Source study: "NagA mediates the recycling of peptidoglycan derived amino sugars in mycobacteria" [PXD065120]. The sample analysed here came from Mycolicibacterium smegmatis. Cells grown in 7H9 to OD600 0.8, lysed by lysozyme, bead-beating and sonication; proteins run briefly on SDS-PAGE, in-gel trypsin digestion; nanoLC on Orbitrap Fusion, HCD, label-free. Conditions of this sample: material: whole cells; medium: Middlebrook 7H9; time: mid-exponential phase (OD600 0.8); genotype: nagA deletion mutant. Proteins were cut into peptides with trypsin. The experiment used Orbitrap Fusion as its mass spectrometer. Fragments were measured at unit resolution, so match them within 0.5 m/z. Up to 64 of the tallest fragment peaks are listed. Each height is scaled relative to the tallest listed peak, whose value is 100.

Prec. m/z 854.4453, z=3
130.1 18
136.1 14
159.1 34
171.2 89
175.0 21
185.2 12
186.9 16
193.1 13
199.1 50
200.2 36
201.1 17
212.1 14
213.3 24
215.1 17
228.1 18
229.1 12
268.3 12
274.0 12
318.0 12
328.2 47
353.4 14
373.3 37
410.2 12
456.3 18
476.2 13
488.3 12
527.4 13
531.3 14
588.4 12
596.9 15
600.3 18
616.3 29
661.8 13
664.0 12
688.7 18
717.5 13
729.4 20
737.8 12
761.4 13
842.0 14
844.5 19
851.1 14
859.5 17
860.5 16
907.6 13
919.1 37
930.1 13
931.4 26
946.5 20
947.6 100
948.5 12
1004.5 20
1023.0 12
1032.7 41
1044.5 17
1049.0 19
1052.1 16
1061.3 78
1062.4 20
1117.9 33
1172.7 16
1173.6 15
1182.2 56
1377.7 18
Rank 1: VVELGGIGPGPHAAMMLSDLGADVVR (high)
PTMs: none
Chemical formula: C111H185N31O34S2
Theoretical neutral mass: 2560.3142 Da
Mass error: -0.0 ppm
Share of listed intensity explained: 54%
From protein: Alpha-methylacyl-CoA racemase (far, I7G8P8)
Location: 12-37
Protein's organism: Mycolicibacterium smegmatis
Precursor neutral mass: 2560.314 Da
Residues whose order the peaks leave open: G6-I7, P9-G10, P11-A13, A14-M15, G21-A22
Marked peaks: y1 (175.0); y3 (373.3); y4 (488.3); y6 (616.3); y7 (729.4); y8 (844.5); y9 (931.4); y10 (1044.5); y11(2+) (588.4); y13 (1377.7); y16(2+) (842.0); y18(2+) (919.1); y19(2+) (947.6); y21(2+) (1032.7); y22(2+) (1061.3); y23(2+) (1117.9); y24(2+) (1182.2); b2 (199.1); b3 (328.2); b18(2+) (859.5); y22-H2O(2+) (1052.1); a2 (171.2)